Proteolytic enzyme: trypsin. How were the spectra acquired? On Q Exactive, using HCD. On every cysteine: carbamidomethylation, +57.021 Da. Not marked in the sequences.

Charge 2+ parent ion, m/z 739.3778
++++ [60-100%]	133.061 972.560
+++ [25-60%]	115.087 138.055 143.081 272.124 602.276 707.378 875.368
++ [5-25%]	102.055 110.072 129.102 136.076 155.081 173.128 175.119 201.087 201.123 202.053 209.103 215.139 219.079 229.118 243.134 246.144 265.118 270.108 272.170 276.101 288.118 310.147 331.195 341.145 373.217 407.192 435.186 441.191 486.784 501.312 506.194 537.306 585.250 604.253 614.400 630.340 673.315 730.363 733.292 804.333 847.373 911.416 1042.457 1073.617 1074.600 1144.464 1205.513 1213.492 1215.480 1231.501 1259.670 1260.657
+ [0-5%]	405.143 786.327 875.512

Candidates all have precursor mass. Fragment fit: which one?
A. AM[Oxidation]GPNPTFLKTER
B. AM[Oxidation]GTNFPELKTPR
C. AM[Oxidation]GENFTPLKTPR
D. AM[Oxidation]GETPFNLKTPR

D, namely AM[Oxidation]GETPFNLKTPR. Totals of matched b and y ions: 5 for A, 9 for B, 12 for C and 16 for D.

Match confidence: 99%
Fragment ions: y8 = 972.560, precursor-CH4SO²⁺ = 707.378, y11 = 1259.670, y2 = 272.170, b2 = 219.079, y9 = 1073.617, y3 = 373.217, imm E = 102.055, y11²⁺ = 630.340, y1 = 175.119, y8²⁺ = 486.784, y4 = 501.312, b2-CH4SO = 155.081, b3 = 276.101, internal GET-H2O = 270.108, b4-CH4SO = 341.145, precursor-H2O²⁺ = 730.363, y9²⁺ = 537.306, y5 = 614.400, b5 = 506.194, internal GET = 288.118, b4 = 405.143, y7 = 875.512